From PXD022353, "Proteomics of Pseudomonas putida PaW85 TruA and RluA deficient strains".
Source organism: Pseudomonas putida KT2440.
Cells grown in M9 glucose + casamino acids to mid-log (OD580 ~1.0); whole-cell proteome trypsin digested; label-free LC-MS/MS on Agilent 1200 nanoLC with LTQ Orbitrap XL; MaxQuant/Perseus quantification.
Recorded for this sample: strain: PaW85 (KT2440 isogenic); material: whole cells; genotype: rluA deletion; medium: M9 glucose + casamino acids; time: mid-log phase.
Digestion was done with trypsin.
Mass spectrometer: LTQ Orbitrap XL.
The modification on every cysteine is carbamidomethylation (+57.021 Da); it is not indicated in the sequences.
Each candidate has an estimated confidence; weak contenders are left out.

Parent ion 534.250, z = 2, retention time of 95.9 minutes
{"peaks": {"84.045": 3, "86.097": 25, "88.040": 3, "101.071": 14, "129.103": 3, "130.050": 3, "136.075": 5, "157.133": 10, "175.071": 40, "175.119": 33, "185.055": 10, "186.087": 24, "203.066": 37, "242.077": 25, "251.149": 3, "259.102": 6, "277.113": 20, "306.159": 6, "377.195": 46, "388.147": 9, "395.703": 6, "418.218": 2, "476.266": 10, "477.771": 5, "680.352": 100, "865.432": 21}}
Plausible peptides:
1. DSGQFGVAMR [99%]
Mods: none | Elemental formula: C44H70N14O15S | Theoretical neutral mass: 1066.4866 Da | Matched intensity: 81% | Cleavages seen: 6 of 9 | From protein: Adhesin (PP_0765, Q88PT3) | Position in protein: 296-305 | Order not fixed by the main ion series: D1-S2, G3-Q4, F5-G6
Labelled peaks:
- 680.352: y6
- 377.195: y3
- 175.071: a2
- 203.066: b2
- 175.119: y1
- 242.077: b3-H2O
- 186.087: int GQ
- 865.432: y8
- 101.071: Q immonium
- 185.055: b2-H2O
- 476.266: y4
- 388.147: b4
- 306.159: y2
- 88.040: a1
- 84.045: Q-NH3 immonium